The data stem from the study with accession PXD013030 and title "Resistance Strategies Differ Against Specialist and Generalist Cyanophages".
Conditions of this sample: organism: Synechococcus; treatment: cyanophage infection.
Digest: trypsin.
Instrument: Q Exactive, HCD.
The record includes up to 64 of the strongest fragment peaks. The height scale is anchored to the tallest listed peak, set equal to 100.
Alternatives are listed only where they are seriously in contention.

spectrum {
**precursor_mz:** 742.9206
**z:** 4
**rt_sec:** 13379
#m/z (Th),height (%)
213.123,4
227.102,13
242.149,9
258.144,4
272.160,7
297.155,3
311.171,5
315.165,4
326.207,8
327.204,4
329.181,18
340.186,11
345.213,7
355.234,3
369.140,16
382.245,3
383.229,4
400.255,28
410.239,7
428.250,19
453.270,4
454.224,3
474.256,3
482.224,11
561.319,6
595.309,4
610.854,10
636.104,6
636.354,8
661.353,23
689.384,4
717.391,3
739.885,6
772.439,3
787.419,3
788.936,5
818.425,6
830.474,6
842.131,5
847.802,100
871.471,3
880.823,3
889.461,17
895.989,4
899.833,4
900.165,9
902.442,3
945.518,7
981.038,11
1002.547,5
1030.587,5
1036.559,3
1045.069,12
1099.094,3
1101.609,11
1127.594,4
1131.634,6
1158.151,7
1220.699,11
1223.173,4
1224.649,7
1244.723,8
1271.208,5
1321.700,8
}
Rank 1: TGLGVPEILQAVVDRVPPPKDALEEPTK, 0.90
Molecular formula: C133H222N34O42
Monoisotopic mass: 2967.6281 Da
Explained intensity: 67%
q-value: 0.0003
Precursor neutral mass: 2967.653 Da
Order taken from the database: T1-L3, P6-E7, V13-D14, R15-V16, P19-K20, A22-E24, P26-K28
Peaks accounted for: 227.10: int PE, 242.15: int LQ, 272.16: b(3), 311.17: b(4)-H2O, 315.17: int KDA, 327.20: y(3)-H2O, 329.18: b(4), 340.19: int PEI, 345.21: y(3), 355.23: int ILQ, 400.26: a(5), 410.24: b(5)-H2O, 428.25: b(5), 453.27: int PEIL, 474.26: y(4), 661.35: y(12) 2+, 772.44: y(21) 3+, 787.42: y(7), 788.94: y(14) 2+, 847.80: y(23) 3+, 880.82: y(24) 3+, 895.99: y(16) 2+, 899.83: y(25) 3+, 900.17: y(25) 3+ isotope, 902.44: y(8), 945.52: y(17) 2+, 981.04: y(18) 2+, 1036.56: y(19)-NH3 2+, 1045.07: y(19) 2+, 1101.61: y(20) 2+, 1127.59: y(10), 1158.15: y(21) 2+, 1224.65: y(11), 1271.21: y(23) 2+, 1321.70: y(12)